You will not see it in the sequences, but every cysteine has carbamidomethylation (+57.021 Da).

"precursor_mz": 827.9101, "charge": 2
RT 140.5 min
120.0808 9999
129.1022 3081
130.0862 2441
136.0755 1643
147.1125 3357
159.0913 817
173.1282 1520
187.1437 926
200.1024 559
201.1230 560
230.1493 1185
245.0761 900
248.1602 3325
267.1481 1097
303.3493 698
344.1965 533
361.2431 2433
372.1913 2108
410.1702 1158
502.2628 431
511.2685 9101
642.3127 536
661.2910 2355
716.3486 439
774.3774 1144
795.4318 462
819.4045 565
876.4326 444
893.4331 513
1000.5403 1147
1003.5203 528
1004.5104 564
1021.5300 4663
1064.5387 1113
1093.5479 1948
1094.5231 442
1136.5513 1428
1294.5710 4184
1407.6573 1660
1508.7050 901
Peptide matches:
#1 [-17.0265]-QLFFDPERYDLTK (prob. 99%)
Theoretical neutral mass: 1653.8039 Da
Precursor mass error: +1.1 ppm
Explained intensity: 81%
Backbone bonds with an ion: 7 of 12
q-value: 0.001
Order not shown by the fragments: Q1-F3, P6-E7, R8-D10
Peak identities:
120.08,imm(F)
129.10,y1-H2O+
130.09,y1-NH3+
136.08,imm(Y)
147.11,y1+
230.15,y2-H2O+
248.16,y2+
344.20,a3+
361.24,y3+
372.19,b3+
410.17,internal-FFD
502.26,y8-H2O++
511.27,y8++
642.31,y10++
661.29,internal-PERYD
774.38,internal-PERYDL
795.43,y6+
1003.52,y8-H2O+
1004.51,y8-NH3+
1021.53,y8+
1136.55,y9+
1294.57,b10+
1407.66,b11+
1508.71,b12+

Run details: Sample conditions: organism: microbial mat metagenome (Epsilon- and Gammaproteobacteria); material: filamentous microbial biofilm; setting: shallow-water marine gas vent, about 3 m depth; extract: total protein, Laemmli buffer and urea, in-gel trypsin digest; method: label-free nanoLC-MS/MS, C18, Q Exactive HF, data-dependent acquisition. The protein sample was treated with trypsin for digestion.